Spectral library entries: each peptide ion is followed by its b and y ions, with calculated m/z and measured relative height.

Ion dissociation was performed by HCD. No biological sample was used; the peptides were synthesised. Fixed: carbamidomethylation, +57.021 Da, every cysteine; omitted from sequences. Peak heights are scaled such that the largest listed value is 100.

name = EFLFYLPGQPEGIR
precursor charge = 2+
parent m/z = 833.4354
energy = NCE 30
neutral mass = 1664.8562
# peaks
175.119/2.0 y1
277.118/20.0 b2
345.224/4.0 y3
390.202/15.0 b3
427.230/3.0 y8++
537.271/5.0 b4
571.320/11.0 y5
699.378/2.0 y6
700.334/4.0 b5
756.400/4.0 y7
853.453/100.0 y8
966.537/24.0 y9
1129.600/21.0 y10
1276.668/11.0 y11

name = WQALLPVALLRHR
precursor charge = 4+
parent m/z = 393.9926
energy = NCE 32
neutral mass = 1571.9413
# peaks
175.119/23.0 y1
291.185/1.0 y4++
312.178/6.0 y2
315.145/31.0 b2
321.207/13.0 y8+++
347.727/4.0 y5++
383.246/40.0 y6++
386.182/54.0 b3
432.780/44.0 y7++
481.306/100.0 y8++
499.266/15.0 b4
537.848/1.0 y9++
581.363/2.0 y4
612.350/4.0 b5
765.484/4.0 y6
864.553/1.0 y7

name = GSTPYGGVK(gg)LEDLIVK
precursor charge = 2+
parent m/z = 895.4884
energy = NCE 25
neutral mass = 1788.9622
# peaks
147.113/3.0 y1
246.181/7.0 y2
359.265/2.0 y3
472.349/4.0 y4
506.225/2.0 b5
587.376/3.0 y5
642.880/3.0 y11++
719.336/3.0 b8
724.411/1.0 y12++
772.938/100.0 y13++
822.436/2.0 b15++
823.462/15.0 y14++
829.503/6.0 y7
866.978/2.0 y15++
961.474/2.0 b9
1071.641/10.0 y8
1074.558/2.0 b10
1170.709/3.0 y9
1203.600/2.0 b11
1227.731/6.0 y10
1284.752/11.0 y11
1318.627/1.0 b12
1431.711/1.0 b13
1447.816/3.0 y12
1544.868/7.0 y13
1643.864/1.0 b15

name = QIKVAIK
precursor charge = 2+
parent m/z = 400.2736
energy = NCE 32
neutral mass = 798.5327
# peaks
147.113/100.0 y1
242.150/5.0 b2
260.197/21.0 y2
279.702/6.0 y5++
331.234/32.0 y3
336.244/2.0 y6++
370.245/3.0 b3
430.302/29.0 y4
469.313/2.0 b4
540.350/8.0 b5
558.397/40.0 y5
653.434/4.0 b6
671.481/6.0 y6